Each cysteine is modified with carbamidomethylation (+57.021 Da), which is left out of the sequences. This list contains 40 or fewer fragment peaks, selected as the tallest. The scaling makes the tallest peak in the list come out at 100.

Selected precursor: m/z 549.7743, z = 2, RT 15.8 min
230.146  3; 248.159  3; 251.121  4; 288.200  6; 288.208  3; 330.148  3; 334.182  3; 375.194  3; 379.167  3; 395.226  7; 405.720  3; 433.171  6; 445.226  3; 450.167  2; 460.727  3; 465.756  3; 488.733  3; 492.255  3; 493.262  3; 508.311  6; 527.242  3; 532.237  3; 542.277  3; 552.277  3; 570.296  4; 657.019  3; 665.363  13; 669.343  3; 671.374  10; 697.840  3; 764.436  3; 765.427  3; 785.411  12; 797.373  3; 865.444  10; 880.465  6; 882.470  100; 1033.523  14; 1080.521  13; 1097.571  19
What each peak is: y7 = 882.470, y6 = 785.411, y7-NH3 = 865.444, y5 = 671.374, y3 = 395.226, y4 = 508.311, y2-H2O = 230.146, y8++ = 492.255, y2 = 248.159
Interpretation: DTPNYLFTK (confidence 99%)
Elemental formula: C51H75N11O16
Monoisotopic mass: 1097.5393 Da
Bond coverage: 7 of 8
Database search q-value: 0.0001
Species: Saccharomyces cerevisiae
Order not fixed by the main ion series: T8-K9

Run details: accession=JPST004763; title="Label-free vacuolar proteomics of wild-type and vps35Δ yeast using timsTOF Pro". Species of origin: Saccharomyces cerevisiae. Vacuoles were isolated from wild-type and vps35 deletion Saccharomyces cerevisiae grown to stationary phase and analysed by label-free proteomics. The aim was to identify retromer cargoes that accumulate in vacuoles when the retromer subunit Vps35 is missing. Conditions of this sample: strain: BY4741; material: isolated vacuoles; genotype: vps35 deletion; time: stationary phase. Proteolytic enzyme: trypsin. MS/MS acquired on timsTOF Pro.